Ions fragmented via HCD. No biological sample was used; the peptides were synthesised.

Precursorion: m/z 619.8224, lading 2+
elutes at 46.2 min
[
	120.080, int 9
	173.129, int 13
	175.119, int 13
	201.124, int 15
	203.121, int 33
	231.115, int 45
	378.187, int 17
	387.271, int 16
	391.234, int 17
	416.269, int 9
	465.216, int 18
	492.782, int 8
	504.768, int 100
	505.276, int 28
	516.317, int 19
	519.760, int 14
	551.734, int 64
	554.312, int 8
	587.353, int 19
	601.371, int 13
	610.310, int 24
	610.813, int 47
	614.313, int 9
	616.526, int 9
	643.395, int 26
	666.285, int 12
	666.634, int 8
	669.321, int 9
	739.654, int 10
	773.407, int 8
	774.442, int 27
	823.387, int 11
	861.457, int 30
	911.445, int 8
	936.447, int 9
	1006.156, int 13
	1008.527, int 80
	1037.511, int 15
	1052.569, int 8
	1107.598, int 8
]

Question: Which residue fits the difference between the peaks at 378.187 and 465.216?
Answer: Delta = 87.029; match: serine (S) (residue mass 87.032).

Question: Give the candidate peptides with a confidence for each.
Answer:
#1 MVFSMNLQLR, 0.99

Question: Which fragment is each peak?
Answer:
mz,ion
120.08,imm F
175.12,y1
203.12,a2
231.12,b2
378.19,b3
416.27,y3
465.22,b4
504.77,y8 2+
554.31,y9 2+
610.81,prec-H2O 2+
643.40,y5
774.44,y6
823.39,b7
861.46,y7
1008.53,y8
1107.60,y9